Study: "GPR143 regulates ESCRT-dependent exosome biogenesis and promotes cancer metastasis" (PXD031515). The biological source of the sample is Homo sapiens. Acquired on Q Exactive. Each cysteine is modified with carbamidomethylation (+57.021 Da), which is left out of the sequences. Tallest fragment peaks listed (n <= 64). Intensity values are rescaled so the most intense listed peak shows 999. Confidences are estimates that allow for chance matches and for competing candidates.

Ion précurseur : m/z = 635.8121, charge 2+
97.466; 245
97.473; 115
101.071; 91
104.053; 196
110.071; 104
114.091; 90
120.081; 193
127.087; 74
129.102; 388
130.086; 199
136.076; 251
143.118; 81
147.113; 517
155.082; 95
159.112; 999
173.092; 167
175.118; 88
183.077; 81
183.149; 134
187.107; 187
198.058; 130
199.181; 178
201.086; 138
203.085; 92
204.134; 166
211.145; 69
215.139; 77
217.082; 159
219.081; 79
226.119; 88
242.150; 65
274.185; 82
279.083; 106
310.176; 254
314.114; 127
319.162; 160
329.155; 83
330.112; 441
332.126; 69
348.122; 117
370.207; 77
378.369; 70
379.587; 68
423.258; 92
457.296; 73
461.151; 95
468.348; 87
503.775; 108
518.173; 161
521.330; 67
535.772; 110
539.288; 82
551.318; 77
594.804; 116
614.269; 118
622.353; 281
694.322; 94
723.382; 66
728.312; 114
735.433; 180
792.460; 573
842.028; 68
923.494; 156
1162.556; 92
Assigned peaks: y1 +K = 147.113 | y2 +Y = 310.176 | y3 +I = 423.258 | y4 +Q = 551.318 | y5 +A = 622.353 | y6 +L = 735.433 | y7 +G = 792.460 | y8 +M = 923.494 | y9²⁺ +M[+15.9949] = 535.772 | b2 +EA = 201.086 | b3 +M[+15.9949] = 348.122 | y1-H2O = 129.102 | y1-NH3 = 130.086 | y9-CH4SO²⁺ = 503.775 | b2-H2O = 183.077 | b3-H2O = 330.112 | b4-H2O = 461.151 | b5-H2O = 518.173 | a2 = 173.092 | AM[+15.9949] internal = 219.081 | QI internal = 242.150 | M[+15.9949]M internal = 279.083 | GLAQ internal = 370.207 | imm. Q = 101.071 | imm. M = 104.053 | imm. Y = 136.076
Call: EAM[+15.9949]MGLAQIYK (toss-up) or EAM[+15.9949]MGLAQLYK (toss-up)
Precursor neutral mass: 1269.610 Da